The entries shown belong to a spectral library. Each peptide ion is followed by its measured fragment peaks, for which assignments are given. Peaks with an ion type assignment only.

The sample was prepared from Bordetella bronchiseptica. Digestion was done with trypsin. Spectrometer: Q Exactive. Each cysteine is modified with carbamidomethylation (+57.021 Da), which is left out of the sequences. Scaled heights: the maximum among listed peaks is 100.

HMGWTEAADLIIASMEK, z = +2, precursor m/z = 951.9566
104.053 <10.4> [imm(M)]
110.071 <100.0> [imm(H)]
129.102 <16.2> [y1-H2O]
130.086 <13.6> [y1-NH3]
147.113 <20.1> [y1]
159.091 <16.3> [imm(W)]
227.175 <5.3> [internal LI]
241.111 <26.1> [a2]
258.144 <21.0> [y2-H2O]
269.106 <98.6> [b2]
276.155 <18.4> [y2]
308.117 <24.4> [b3-H2O]
326.128 <16.6> [b3]
407.197 <14.1> [y3]
484.211 <15.5> [a4]
494.227 <28.7> [y4]
512.207 <11.5> [b4]
556.745 <6.5> [b10 2+]
565.264 <31.6> [y5]
678.348 <23.3> [y6]
742.297 <8.6> [b6]
791.433 <7.8> [y7]
813.331 <6.5> [b7]
884.365 <5.4> [b8]
904.516 <7.4> [y8]
999.397 <26.6> [b9]
1019.547 <5.7> [y9]
1090.581 <6.4> [y10]
1112.481 <27.8> [b10]
1161.618 <7.0> [y11]
1225.565 <22.6> [b11]
1338.646 <5.9> [b12]
1391.704 <9.3> [y13]
1634.809 <12.6> [y15]
Match probability: 99%

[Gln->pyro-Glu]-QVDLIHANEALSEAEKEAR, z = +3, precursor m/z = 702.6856
102.055 <40.7> [imm(E)]
110.072 <100.0> [imm(H)]
157.134 <13.5> [internal AL-CO]
175.119 <34.4> [y1]
181.109 <9.9> [internal HA-CO]
183.113 <19.1> [a2]
185.128 <10.2> [internal AL]
201.088 <9.0> [internal EA]
201.123 <14.6> [internal LS]
209.103 <27.7> [internal HA]
211.107 <10.1> [b2]
217.082 <12.1> [internal SE]
246.156 <48.1> [y2]
251.151 <8.9> [internal IH]
315.131 <10.9> [internal ANE]
326.135 <19.2> [b3]
375.199 <15.6> [y3]
411.223 <20.5> [a4]
439.219 <27.6> [b4]
452.188 <17.2> [internal HANE]
460.228 <11.4> [y8 2+]
502.244 <8.9> [b9 2+]
503.296 <25.1> [y4]
632.337 <30.3> [y5]
689.363 <20.1> [b6]
760.399 <12.2> [b7]
777.877 <10.5> [y14 2+]
778.378 <18.5> [y14 2+ M+1]
832.414 <25.6> [y7]
874.440 <21.8> [b8]
919.447 <65.3> [y8]
1003.483 <44.1> [b9]
1032.530 <15.8> [y9]
1074.520 <32.1> [b10]
Match probability: 99%

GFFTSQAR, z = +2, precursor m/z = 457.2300
101.071 <4.6> [imm(Q)]
112.087 <5.7> [imm(R-NH3)]
120.081 <100.0> [imm(F)]
158.093 <11.9> [y1-NH3]
175.119 <36.4> [y1]
177.102 <28.4> [a2]
205.096 <6.2> [b2]
461.247 <14.3> [y4]
562.296 <21.0> [y5]
709.360 <13.7> [y6]
Match probability: 98%

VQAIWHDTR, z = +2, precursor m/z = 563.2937
101.072 <27.7> [imm(Q)]
110.072 <78.9> [imm(H)]
112.087 <16.5> [imm(R-NH3)]
158.092 <27.5> [y1-NH3]
159.092 <22.9> [imm(W)]
175.119 <100.0> [y1]
228.135 <48.0> [b2]
276.168 <62.4> [y2]
299.172 <30.8> [b3]
528.253 <19.6> [y4]
714.329 <33.4> [y5]
898.451 <35.2> [y7]
Match probability: 99%

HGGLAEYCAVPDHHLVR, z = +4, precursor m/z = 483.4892
102.055 <7.3> [imm(E)]
110.072 <17.5> [imm(H)]
133.043 <5.0> [imm(C(cam))]
136.076 <100.0> [imm(Y)]
169.133 <7.2> [internal VP-CO]
175.119 <17.5> [y1]
197.129 <4.7> [internal VP]
204.080 <6.4> [internal CA-CO]
232.075 <5.6> [internal CA]
337.198 <4.2> [a4]
365.192 <6.1> [b4]
387.271 <3.7> [y3]
428.233 <5.0> [y7-H2O 2+]
436.233 <8.7> [b5]
524.331 <7.5> [y4]
565.272 <14.9> [b6]
661.387 <9.1> [y5]
873.471 <13.8> [y7]
Match probability: 99%